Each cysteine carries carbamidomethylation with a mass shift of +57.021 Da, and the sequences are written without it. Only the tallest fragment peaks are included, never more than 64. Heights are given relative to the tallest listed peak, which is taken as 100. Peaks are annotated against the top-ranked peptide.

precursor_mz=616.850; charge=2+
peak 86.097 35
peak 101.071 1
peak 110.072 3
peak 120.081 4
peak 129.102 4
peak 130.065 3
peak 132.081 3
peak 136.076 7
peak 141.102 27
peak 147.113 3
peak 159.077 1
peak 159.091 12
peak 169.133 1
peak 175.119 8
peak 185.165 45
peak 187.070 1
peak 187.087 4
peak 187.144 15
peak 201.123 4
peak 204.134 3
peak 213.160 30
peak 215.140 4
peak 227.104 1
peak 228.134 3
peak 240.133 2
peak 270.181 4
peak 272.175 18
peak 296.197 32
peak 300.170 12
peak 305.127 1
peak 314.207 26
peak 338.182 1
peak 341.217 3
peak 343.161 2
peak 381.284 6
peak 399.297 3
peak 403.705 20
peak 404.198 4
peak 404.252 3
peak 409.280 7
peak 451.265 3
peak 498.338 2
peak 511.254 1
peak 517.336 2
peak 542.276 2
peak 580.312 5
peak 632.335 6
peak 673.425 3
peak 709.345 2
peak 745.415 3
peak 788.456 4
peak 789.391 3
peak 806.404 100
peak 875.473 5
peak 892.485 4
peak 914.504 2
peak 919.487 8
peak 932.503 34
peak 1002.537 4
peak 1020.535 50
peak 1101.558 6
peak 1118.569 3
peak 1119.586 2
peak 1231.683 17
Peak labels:
mz,ion
175.119,y1
338.182,y2
451.265,y3
580.312,y4
709.345,y5
806.404,y6
403.705,y6(2+)
919.487,y7
1020.535,y8
213.160,b2
314.207,b3
296.197,b3-H2O
409.280,b4-H2O
185.165,a2
187.144,int. TI-CO
201.123,int. VT
215.140,int. TI
227.104,int. PE
86.097,imm L/I
136.076,imm Y
ID: LVTIPEEIYR
Match probability: 99%
Competing matches: -
Modified residues: none; Chemical formula: C57H93N13O17; Bond coverage: 8 of 9; Measured neutral mass: 1231.685 Da; Termini: one end was not made by the enzyme; Order not shown by the fragments: L1-V2

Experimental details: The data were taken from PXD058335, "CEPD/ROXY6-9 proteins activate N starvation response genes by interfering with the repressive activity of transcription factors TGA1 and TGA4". This sample is of Arabidopsis thaliana origin. Recorded for this sample: strain: Col-0; material: root; treatment: biotin 150 µM, 1 h; extract: streptavidin pull-down of biotinylated proteins. Protease: trypsin. Data acquired on Q Exactive HF. Where isotope peaks gave a fragment's charge, it was converted to its singly charged m/z.